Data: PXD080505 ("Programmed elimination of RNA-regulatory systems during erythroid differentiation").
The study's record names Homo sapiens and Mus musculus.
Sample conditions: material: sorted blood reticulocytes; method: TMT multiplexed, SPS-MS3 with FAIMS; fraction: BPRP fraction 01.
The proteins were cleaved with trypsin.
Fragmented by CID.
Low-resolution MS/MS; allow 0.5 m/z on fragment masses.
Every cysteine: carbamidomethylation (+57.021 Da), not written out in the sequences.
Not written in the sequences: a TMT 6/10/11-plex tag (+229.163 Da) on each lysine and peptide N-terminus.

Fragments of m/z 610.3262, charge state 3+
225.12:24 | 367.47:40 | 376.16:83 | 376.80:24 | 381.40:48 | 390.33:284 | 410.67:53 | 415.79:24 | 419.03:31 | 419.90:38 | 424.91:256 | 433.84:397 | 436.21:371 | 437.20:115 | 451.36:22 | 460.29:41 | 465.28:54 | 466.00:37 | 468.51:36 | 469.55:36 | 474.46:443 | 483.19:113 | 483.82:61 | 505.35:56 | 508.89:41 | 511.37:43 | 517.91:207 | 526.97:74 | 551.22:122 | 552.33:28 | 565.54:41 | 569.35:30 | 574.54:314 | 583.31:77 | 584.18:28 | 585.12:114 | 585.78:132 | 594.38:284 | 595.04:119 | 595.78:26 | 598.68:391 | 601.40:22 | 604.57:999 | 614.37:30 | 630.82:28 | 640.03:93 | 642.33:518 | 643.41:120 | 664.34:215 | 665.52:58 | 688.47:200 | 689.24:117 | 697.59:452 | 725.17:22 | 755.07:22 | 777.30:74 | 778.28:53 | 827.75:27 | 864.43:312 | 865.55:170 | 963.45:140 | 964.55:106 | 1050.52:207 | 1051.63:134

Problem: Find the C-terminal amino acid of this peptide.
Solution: Arginine (R)

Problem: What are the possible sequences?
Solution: AFGHHSVSLLDGGFR
Confidence: 0.99

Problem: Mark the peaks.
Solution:
  390.33 b_5^2
  433.84 b_6^2
  436.21 y_4
  437.20 y_4 isotope
  474.46 b_7-H2O^2
  483.19 b_7^2
  505.35 b_3
  517.91 b_8-H2O^2
  526.97 b_8^2
  551.22 y_5
  552.33 y_5 isotope
  574.54 b_9-H2O^2
  583.31 b_9^2
  585.78 y_11-NH3^2 or y_11-H2O^2
  594.38 y_11^2
  604.57 prec-H2O^3
  614.37 a_4
  640.03 b_10^2
  642.33 b_4
  643.41 b_4 isotope
  664.34 y_6
  665.52 y_6 isotope
  688.47 b_11-H2O^2
  697.59 b_11^2
  864.43 y_8
  865.55 y_8 isotope
  963.45 y_9
  964.55 y_9 isotope
  1050.52 y_10
  1051.63 y_10 isotope